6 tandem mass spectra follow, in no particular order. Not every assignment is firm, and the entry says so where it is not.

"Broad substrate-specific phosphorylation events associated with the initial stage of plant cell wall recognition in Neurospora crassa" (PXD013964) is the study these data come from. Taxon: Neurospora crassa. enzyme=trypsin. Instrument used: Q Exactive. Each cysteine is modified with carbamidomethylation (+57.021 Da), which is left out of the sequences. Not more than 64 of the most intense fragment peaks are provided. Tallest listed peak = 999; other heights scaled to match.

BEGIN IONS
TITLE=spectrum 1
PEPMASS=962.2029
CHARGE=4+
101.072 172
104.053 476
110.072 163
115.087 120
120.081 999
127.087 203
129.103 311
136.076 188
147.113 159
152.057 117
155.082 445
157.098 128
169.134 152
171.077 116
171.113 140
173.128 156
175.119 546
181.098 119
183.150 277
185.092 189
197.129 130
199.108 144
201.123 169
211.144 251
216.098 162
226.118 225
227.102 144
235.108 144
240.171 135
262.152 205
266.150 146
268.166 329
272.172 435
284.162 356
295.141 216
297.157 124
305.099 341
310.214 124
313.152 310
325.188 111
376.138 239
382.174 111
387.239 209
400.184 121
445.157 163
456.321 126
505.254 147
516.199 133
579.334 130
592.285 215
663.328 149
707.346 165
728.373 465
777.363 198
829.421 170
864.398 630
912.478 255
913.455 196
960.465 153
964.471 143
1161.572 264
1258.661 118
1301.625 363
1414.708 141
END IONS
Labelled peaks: 175.119 y1 +R, 262.152 y2 +S, 505.254 y4 +GW, 592.285 y5 +S, 663.328 y6 +A, 777.363 y7 +N, 864.398 y8 +S, 1161.572 y11 +PTV, 155.082 b2 +GP, 268.166 b3 +L, 1414.708 y14-98, 127.087 a2, 240.171 a3, 216.098 int ASG, 295.141 int PSQ-18, 313.152 int PSQ, 400.184 int SPSQ, 101.072 imm(Q), 120.081 imm(F)
Proposed sequence: GPLFGPSGINTSNNGAFSPSQSTLLAS[Phospho]PTVSNASGWSR selected as M+2 50%; GPLFGPSGINTSNN[Deamidated]GAFS[Phospho]PSQSTLLASPTVSNASGWSR selected as M+1 15%; GPLFGPSGINTSNNGAFS[Phospho]PSQSTLLASPTVSNASGWSR selected as M+2 10%

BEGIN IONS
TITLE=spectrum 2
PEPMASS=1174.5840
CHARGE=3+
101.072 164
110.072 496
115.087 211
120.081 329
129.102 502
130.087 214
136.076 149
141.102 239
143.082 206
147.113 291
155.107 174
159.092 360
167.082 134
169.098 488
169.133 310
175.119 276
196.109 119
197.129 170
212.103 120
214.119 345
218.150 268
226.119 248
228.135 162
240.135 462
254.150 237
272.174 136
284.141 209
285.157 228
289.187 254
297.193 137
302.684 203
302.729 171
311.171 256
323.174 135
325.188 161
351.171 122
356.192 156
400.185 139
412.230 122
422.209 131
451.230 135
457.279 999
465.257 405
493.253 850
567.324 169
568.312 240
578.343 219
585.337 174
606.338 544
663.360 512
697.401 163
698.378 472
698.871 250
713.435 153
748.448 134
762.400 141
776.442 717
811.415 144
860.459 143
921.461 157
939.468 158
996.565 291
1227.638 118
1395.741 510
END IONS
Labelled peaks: 147.113 y1 +K, 218.150 y2 +A, 289.187 y3 +A, 457.279 y5 +PA, 585.337 y6 +Q, 713.435 y7 +K, 996.565 y9 +PW, 1227.638 y12 +SGS, 1395.741 y14 +PA, 698.378 y14^2+, 762.400 y16^2+ +GA, 860.459 y18^2+ +PV, 143.082 b2 +AA, 214.119 b3 +A, 285.157 b4 +A, 356.192 b5 +A, 493.253 b6 +H, 606.338 b7 +I, 663.360 b8 +G, 776.442 b9 +L, 129.102 y1-18, 130.087 y1-17, 568.312 y6-17, 196.109 b3-18, 323.174 b8-18^2+, 115.087 a2, 465.257 a6, 578.343 a7, 748.448 a9, 141.102 int PA-28, 169.098 int PA, 169.133 int PV-28, 197.129 int PV, 226.119 int QP, 228.135 int VGA, 240.135 int APA, 254.150 int PVG, 284.141 int PW, 311.171 int PAAA, 325.188 int PVGA, 400.185 int PASGS, 101.072 imm(Q), 110.072 imm(H), 159.092 imm(W)
Proposed sequence: AAAAAHIGLPATSTWGTGS[Phospho]PVGAPASGSPWKQPAAAK selected as M+1 35%; AAAAAHIGLPATS[Phospho]TWGTGSPVGAPASGSPWKQPAAAK selected as M+1 20%; AAAAAHIGLPAT[Phospho]STWGTGSPVGAPASGSPWKQPAAAK selected as M+1 15%; AAAAAHIGLPATST[Phospho]WGTGSPVGAPASGSPWKQPAAAK selected as M+1 15%
Protein: GYF domain-containing protein (NCU09657, Q7S266)

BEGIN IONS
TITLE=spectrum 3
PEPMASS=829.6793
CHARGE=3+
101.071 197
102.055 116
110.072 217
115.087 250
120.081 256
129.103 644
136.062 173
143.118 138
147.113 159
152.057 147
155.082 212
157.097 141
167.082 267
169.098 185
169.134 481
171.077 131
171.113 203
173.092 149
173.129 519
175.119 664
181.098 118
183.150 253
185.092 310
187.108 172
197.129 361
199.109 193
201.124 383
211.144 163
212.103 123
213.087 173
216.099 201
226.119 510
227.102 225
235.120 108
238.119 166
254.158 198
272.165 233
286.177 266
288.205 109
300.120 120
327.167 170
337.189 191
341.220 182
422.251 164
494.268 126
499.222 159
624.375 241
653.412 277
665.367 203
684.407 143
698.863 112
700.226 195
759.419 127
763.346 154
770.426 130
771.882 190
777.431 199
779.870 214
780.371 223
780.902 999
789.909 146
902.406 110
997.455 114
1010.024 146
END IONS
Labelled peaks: none
Proposed sequence: unassigned

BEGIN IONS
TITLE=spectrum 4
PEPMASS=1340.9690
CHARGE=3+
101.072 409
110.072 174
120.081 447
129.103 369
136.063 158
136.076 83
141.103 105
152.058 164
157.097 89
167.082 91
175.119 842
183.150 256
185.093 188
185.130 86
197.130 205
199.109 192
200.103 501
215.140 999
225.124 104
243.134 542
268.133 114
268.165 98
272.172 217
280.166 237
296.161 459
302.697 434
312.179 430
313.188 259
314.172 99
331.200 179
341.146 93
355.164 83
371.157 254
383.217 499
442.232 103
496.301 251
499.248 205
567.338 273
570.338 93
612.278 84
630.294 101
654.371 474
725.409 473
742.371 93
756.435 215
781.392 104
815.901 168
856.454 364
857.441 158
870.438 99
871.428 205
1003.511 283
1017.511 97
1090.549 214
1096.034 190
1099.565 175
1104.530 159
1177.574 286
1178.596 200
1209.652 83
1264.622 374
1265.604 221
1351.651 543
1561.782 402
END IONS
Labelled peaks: 175.119 y1 +R, 312.179 y2 +H, 383.217 y3 +A, 496.301 y4 +L, 567.338 y5 +A, 654.371 y6 +S, 725.409 y7 +A, 856.454 y8 +M, 1003.511 y9 +F, 1090.549 y10 +S, 1177.574 y11 +S, 1264.622 y12 +S, 1351.651 y13 +S, 1561.782 y15 +PI, 781.392 y15^2+, 243.134 b2 +EI, 314.172 b3 +A, 442.232 b4 +Q, 815.901 y16-98^2+, 1096.034 y21-98^2+, 225.124 b2-18, 296.161 b3-18, 215.140 a2, 157.097 int SP-28, 167.082 int SP-18, 185.093 int SP, 185.130 int IA, 199.109 int PT, 200.103 int AQ, 313.188 int IAQ, 371.157 int PTGD, 101.072 imm(Q), 110.072 imm(H), 120.081 imm(F)
Proposed sequence: EIAQPTGDKTAAQFSVSPSTFQS[Phospho]PISSSSFMASALAHR selected as M+1 85%
Modified residues: phosphorylation on S23 | Bonds covered: 17 of 37 | Protein: 2-oxoglutarate reductase (NCU01439, Q7RWH3)

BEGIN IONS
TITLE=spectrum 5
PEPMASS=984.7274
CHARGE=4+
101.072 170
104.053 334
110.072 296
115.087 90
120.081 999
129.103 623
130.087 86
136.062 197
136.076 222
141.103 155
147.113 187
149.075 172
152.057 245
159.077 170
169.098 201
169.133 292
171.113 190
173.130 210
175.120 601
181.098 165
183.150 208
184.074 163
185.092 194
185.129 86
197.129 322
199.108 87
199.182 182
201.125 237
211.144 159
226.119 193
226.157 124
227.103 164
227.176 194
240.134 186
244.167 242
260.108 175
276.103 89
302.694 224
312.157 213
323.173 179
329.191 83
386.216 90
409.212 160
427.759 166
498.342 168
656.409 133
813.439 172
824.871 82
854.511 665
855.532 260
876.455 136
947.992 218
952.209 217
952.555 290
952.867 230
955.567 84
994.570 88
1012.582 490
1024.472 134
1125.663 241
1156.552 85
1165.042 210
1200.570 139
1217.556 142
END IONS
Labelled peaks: 175.120 y1 +R, 498.342 y4 +PIL, 656.409 y6 +SA, 854.511 y8 +PT, 427.759 y8^2+, 955.567 y9 +T, 1012.582 y10 +G, 1125.663 y11 +I, 260.108 b2 +MQ, 994.570 y10-18, 101.072 imm(Q), 104.053 imm(M), 110.072 imm(H), 120.081 imm(F)
Proposed sequence: MQPASRS[Phospho]PAM[Oxidation]SSLTPAHSPGSFSNSTVIGTPTSAPILR selected as M+1 15%; MQPASRSPAM[Oxidation]SSLTPAHS[Phospho]PGSFSNSTVIGTPTSAPILR selected as M+1 10%; MQPASRSPAM[Oxidation]SSLT[Phospho]PAHSPGSFSNSTVIGTPTSAPILR selected as M+1 10%; MQPASRSPAM[Oxidation]S[Phospho]SLTPAHSPGSFSNSTVIGTPTSAPILR selected as M+1 5%

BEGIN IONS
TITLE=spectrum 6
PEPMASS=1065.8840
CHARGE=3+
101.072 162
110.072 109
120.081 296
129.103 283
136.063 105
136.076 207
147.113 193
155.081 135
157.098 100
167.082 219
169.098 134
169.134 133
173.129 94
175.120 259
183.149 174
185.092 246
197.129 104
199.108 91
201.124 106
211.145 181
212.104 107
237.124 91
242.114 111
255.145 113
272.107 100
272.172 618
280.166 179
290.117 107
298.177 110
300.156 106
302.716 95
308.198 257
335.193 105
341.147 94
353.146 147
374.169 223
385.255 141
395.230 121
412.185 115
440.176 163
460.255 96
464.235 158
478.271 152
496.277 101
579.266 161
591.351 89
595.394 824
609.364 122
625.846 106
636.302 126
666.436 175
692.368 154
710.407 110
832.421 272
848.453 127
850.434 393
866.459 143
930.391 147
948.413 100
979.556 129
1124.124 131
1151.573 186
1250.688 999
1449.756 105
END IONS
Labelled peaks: 175.120 y1 +R, 272.172 y2 +P, 385.255 y3 +L, 595.394 y5 +PL, 666.436 y6 +A, 979.556 y9 +QNA, 1250.688 y12 +PSS, 625.846 y12^2+, 1124.124 y22^2+, 155.081 b2 +GP, 242.114 b3 +S, 948.413 b9, 255.145 y2-17, 353.146 b4-18, 440.176 b5-98, 636.302 b7-98, 850.434 b9-98, 930.391 b9-18, 157.098 int PS-28, 167.082 int PS-18, 169.098 int AP, 169.134 int PV-28, 173.129 int VT-28, 183.149 int LP-28, 185.092 int PS, 197.129 int PV, 201.124 int VT, 211.145 int LP, 280.166 int PVT-18, 298.177 int PVT, 308.198 int LPP, 395.230 int PPIS, 496.277 int PPIST, 609.364 int PPISTI, 101.072 imm(Q)
Proposed sequence: GPSES[Phospho]PVTLPPISTITSSLPSSQNAAPLLPR selected as M+1 85%
Modified residues: phosphorylation on S5 | Bonds covered: 10 of 30 | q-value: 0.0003 | Protein: Homeobox domain-containing protein (NCU03266, Q7SEG2)